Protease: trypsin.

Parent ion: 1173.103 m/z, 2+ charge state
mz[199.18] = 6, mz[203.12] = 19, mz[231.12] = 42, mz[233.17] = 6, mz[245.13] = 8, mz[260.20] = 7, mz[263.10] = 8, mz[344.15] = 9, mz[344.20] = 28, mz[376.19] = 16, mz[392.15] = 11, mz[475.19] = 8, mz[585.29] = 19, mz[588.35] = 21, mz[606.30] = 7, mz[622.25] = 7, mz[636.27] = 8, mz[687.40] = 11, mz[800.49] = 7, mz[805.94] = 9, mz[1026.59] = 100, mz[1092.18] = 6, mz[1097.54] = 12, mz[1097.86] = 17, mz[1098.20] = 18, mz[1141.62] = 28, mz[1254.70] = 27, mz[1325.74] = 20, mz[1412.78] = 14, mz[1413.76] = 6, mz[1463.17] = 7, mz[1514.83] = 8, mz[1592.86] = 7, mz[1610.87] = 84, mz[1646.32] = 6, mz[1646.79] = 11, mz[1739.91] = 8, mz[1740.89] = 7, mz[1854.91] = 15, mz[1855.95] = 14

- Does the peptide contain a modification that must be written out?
  No, nothing to report.

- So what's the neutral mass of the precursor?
  First m/z − 1.00728, then × 2: 2344.191 Da.

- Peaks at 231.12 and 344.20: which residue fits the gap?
  The spacing comes out at 113.08. That corresponds to leucine or isoleucine (L/I), residue mass 113.08.

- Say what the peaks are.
  260.20 = y2 +LK, 687.40 = y6, 800.49 = y7 +L, 1026.59 = y9 +PE, 1141.62 = y10 +D, 1254.70 = y11 +L, 1325.74 = y12 +A, 1412.78 = y13 +S, 1610.87 = y15 +PT, 805.94 = y15++, 1739.91 = y16 +E, 231.12 = b2 +VM, 344.20 = b3 +L, 606.30 = b5 +FD, 1592.86 = y15-H2O, 203.12 = a2, 245.13 = internal-ML, 263.10 = internal-FD, 376.19 = internal-LFD, 392.15 = internal-FDE, 585.29 = internal-PTSALD

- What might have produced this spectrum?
  VMLFDEPTSALDPELVNDVLK
Probability: 99%
Other possibilities: none found

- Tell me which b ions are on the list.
  b2, b3 and b5.

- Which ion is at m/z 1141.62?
  The peak at m/z 1141.62 belongs to y10, i.e. the last 10 residues (DPELVNDVLK), charge 1+.

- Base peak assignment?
  The signal at m/z 1026.59 is annotated y9: the last 9 residues (PELVNDVLK), charge 1+.

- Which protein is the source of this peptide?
  Amino acid ABC transporter ATP-binding protein (CV021_14585, A0A7Z1SC00), residues 158 to 178; the same sequence is also encoded elsewhere (other genes: 6).